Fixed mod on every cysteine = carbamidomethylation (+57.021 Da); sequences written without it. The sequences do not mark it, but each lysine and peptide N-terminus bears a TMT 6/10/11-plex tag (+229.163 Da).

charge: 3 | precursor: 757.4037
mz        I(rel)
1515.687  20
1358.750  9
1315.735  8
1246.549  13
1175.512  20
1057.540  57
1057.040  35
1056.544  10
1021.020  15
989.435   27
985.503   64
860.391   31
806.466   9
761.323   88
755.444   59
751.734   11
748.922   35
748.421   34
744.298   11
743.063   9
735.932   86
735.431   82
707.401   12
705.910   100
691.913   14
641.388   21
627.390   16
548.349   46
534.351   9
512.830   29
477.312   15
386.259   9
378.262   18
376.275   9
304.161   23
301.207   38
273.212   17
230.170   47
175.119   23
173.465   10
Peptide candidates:
1) APKPTAAWEVPACEER: 99%
PTMs: only the fixed ones; Elemental formula: C95[13C]8H162N24[15N]2O29S; Calculated monoisotopic mass: 2269.1931 Da; Precursor error: -1.7 ppm; Matched intensity: 61%; Bond coverage: 10 of 15; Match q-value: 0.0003; Protein: holo-[acyl-carrier-protein] synthase (CTHT_0015130, G0S1X0); Position in protein: 275-290
Identified fragments: 175.119 y1; 230.170 whole tag; 273.212 a1; 301.207 b1; 304.161 y2; 378.262 b3++; 477.312 b5++; 512.830 b6++; 548.349 b7++; 641.388 b8++; 705.910 b9++; 744.298 y6-NH3; 751.734 parent-NH3+++; 755.444 b10++; 761.323 y6; 860.391 y7; 985.503 y15++; 989.435 y8; 1175.512 y9; 1246.549 y10; 1515.687 y13

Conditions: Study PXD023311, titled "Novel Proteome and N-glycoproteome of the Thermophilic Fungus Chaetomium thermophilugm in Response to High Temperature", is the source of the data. The sample was prepared from Thermochaetoides thermophila. Sample details: strain: CGMCC 3.17990; material: mycelium; medium: CCM medium; time: 3 days growth; temperature: 30, 50 and 55 °C mixed in one TMT set; fraction: 1. The proteins were cleaved with trypsin. Spectra from Q Exactive Plus, fragmentation method HCD.